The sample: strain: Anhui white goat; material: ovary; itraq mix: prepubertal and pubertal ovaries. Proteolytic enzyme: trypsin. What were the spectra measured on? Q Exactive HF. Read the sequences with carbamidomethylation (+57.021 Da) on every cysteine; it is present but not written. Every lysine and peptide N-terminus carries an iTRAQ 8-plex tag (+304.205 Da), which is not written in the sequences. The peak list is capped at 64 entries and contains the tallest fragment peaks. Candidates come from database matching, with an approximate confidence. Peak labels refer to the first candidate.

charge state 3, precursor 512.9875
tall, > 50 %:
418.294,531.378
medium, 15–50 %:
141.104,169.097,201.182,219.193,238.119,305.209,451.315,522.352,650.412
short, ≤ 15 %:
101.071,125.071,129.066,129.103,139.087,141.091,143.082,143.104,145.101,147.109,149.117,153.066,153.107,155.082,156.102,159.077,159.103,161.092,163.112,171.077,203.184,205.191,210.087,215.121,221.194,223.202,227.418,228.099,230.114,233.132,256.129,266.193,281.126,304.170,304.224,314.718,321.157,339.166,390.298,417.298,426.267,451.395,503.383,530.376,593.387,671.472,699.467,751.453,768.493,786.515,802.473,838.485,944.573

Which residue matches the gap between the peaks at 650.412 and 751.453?
With a residue mass of 101.048, threonine (T) matches the gap of 101.041.

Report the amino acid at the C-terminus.
K = lysine.

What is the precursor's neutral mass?
1535.941 Da, where the mass equals 3 times (m/z − 1.00728).

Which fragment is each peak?
451.315 is y(1) +K, 522.352 is y(2) +A, 593.387 is y(3) +A, 650.412 is y(4) +G, 751.453 is y(5) +T, 838.485 is y(6) +S, 418.294 is b(1) +I, 531.378 is b(2) +I, 699.467 is b(4) +PA, 944.573 is b(7) +STG, 768.493 is b(5)-H2O, 390.298 is a(1), 503.383 is a(2), 671.472 is a(4), 101.071 is internal GA-CO, 129.066 is internal GA, 143.082 is internal AA, 159.077 is internal AS, 169.097 is internal PA, 230.114 is internal TGA, 238.119 is internal PAS-H2O, 256.129 is internal PAS, 305.209 is whole tag

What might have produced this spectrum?
IIPASTGAAK
Reliability: very high
Not ruled out: none

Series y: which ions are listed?
y1, y2, y3, y4, y5 and y6.